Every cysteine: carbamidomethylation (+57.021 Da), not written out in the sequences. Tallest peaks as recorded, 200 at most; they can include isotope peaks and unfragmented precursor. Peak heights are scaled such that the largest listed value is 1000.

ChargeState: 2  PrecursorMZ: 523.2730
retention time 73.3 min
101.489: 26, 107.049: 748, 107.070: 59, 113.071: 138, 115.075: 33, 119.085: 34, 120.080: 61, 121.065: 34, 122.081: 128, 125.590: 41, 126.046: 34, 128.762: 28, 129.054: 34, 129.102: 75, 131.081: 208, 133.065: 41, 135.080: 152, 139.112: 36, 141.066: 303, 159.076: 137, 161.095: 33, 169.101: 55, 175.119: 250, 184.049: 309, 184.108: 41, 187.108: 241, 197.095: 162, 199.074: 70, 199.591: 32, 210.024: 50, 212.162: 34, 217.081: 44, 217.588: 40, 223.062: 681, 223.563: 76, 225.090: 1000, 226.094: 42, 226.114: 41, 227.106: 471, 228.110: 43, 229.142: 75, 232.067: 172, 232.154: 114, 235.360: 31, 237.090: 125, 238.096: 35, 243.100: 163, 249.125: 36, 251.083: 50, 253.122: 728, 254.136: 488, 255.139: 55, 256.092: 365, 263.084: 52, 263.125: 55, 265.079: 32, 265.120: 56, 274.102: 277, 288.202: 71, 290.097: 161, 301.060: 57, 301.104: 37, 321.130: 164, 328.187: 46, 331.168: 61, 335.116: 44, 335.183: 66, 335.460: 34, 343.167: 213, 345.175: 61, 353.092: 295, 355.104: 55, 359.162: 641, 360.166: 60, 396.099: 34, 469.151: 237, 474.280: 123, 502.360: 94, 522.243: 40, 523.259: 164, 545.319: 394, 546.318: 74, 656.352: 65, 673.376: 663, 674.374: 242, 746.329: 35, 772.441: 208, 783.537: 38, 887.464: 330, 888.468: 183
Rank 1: GTDVQAWIR 0.99
PTMs: none
Elemental formula: C46H72N14O14
Calculated mass: 1044.5352 Da
Error: -3.6 ppm
Bond coverage: 7 of 8
Protein match: Lysozyme C (LYZ, P00698)
Precursor neutral mass: 1044.531 Da
Order not shown by the fragments: G1-T2
Identified fragments: 131.08 [a2], 141.07 [b2-H2O], 159.08 [b2], 175.12 [y1], 256.09 [b3-H2O], 274.10 [b3], 288.20 [y2], 474.28 [y3], 545.32 [y4], 546.32 [y4 13C], 656.35 [y5-NH3], 673.38 [y5], 674.37 [y5 13C], 772.44 [y6], 887.46 [y7], 888.47 [y7 13C]

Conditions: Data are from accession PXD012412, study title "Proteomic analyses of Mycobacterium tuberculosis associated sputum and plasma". Species in the dataset: Mycobacterium tuberculosis and Homo sapiens. Experimental condition: material: blood plasma; extract: FASP tryptic digest. The protease here was trypsin. Fragmentation by HCD; spectra measured on Q Exactive.